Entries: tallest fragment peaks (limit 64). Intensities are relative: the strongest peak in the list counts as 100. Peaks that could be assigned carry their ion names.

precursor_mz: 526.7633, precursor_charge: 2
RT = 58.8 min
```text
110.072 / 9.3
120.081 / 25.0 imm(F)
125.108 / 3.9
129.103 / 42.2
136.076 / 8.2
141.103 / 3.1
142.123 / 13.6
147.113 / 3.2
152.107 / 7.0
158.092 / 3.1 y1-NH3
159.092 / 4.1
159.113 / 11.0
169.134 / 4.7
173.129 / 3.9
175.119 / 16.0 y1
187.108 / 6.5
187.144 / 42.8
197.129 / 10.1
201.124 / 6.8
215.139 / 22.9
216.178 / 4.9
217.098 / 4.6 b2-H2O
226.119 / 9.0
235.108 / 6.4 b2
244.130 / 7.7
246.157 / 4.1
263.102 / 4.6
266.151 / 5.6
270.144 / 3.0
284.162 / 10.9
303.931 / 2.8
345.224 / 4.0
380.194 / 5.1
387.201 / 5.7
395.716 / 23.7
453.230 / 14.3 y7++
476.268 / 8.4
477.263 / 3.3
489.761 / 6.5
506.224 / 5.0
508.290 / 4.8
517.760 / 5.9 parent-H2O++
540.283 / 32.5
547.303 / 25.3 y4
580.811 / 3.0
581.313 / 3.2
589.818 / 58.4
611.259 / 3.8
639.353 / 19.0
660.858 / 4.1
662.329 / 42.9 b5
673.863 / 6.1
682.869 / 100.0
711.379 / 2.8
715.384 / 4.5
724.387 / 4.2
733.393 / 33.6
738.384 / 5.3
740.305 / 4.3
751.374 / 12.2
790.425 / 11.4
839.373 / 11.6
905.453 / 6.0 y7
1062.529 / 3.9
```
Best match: FSRDRESR (0.90)
Modified residues: none
Calculated monoisotopic mass: 1051.5159 Da
Precursor error: -3.7 ppm
Matched intensity: 19%
Bonds covered: 5 of 7
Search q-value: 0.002
Measured neutral mass: 1051.512 Da
Order not shown by the fragments: R3-D4, E6-S7

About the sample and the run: The biological material was derived from Mus musculus. MTBE/MeOH/NH4Cl extraction; protein pellet lysed in urea, reduced, alkylated, trypsin digested, C18 desalted; nanoLC Q Exactive HF-X, DDA, positive mode. Experimental condition: genotype: wild type; health: healthy. Digestion: trypsin. Instrument: Q Exactive HF-X, HCD.